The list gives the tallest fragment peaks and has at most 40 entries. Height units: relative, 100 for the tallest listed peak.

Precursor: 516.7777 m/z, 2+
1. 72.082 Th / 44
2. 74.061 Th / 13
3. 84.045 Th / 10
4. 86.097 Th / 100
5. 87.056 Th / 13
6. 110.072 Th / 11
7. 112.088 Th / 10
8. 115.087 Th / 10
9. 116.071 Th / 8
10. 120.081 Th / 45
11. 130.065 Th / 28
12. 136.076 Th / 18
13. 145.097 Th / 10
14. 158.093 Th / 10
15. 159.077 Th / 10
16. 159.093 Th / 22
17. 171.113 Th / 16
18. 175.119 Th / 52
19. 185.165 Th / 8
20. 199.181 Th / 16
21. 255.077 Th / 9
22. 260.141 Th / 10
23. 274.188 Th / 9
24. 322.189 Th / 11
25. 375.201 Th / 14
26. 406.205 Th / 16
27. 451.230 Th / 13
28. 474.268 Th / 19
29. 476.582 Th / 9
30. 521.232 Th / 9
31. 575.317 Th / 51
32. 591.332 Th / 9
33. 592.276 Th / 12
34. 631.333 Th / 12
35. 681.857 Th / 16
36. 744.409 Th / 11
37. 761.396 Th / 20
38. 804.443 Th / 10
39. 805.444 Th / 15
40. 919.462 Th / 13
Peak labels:
* 175.119 = y1
* 375.201 = y3
* 474.268 = y4
* 575.317 = y5
* 761.396 = y6
* 919.462 = y8
* 171.113 = b2
* 158.093 = y1-NH3
* 451.230 = y8-H2O++
* 159.077 = int GT
* 72.082 = Imm-V
* 74.061 = Imm-T
* 84.045 = Imm-E-H2O
* 86.097 = Imm-L/I
* 112.088 = Imm-R-NH3
* 159.093 = Imm-W
Suggested sequence: LGTWTVAER [near certain, 99%]
Modified residues: none
Calculated mass: 1031.5400 Da
Precursor mass error: +0.8 ppm
Backbone bonds with an ion: 7 of 8
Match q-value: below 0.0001
Precursor neutral mass: 1031.541 Da
Order not shown by the fragments: A7-E8

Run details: This one is from Frankia alni ACN14a. Experimental condition: strain: ACN14a. Digest: trypsin. Tandem mass spectra were obtained on Q Exactive.